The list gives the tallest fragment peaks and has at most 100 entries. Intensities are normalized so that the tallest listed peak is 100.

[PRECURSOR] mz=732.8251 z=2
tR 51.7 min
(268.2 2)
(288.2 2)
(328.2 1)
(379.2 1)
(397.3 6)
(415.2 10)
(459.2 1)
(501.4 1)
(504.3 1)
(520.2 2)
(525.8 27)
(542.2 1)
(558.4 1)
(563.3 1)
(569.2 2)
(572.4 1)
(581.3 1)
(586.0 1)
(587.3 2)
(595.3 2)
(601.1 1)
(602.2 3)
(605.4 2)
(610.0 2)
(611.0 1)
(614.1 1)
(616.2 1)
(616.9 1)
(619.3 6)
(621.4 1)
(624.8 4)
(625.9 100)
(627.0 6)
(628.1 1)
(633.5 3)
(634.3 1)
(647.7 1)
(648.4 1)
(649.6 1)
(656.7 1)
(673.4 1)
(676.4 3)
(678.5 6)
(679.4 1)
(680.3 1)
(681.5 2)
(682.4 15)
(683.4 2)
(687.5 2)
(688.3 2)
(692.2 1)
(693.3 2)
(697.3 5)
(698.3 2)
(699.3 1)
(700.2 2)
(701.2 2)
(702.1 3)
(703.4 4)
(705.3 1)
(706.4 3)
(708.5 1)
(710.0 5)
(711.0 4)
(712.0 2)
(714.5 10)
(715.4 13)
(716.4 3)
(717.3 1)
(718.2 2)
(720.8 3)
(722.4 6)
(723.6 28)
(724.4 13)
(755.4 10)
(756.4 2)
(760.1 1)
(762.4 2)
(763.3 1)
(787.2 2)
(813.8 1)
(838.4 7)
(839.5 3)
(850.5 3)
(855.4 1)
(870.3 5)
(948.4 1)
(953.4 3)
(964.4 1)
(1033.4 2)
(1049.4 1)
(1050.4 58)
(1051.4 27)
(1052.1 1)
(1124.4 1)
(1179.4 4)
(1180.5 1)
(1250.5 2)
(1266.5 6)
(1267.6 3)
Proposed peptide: TPSEPDC(cam)GTTMLR - 0.99
Modifications: carbamidomethylation on C7
Chemical formula: C58H97N17O23S2
Calculated mass: 1463.6385 Da
Share of listed intensity explained: 41%
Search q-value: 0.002
Measured neutral mass: 1463.636 Da
Explained peaks: 1050.4 -> y9, 723.6 -> precursor-H2O^2, 1051.4 -> y9 isotope, 525.8 -> y9^2, 682.4 -> y12^2, 415.2 -> b4, 838.4 -> y7, 397.3 -> b4-H2O, 678.5 -> y6, 1266.5 -> y11, 1179.4 -> y10, 839.5 -> y7 isotope, 1267.6 -> y11 isotope, 953.4 -> y8, 520.2 -> y4, 787.2 -> b7, 679.4 -> y6 isotope, 1180.5 -> y10 isotope

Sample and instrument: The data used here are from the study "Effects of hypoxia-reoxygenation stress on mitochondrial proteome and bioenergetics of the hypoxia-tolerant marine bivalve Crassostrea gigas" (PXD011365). Biological source: Magallana gigas. Sample conditions: material: gill mitochondria; extract: phosphoprotein-enriched mitochondrial proteins. Peptides were generated by digestion with trypsin. Tandem mass spectra were obtained by CID. Fragments were measured at unit resolution, so match them within 0.5 m/z.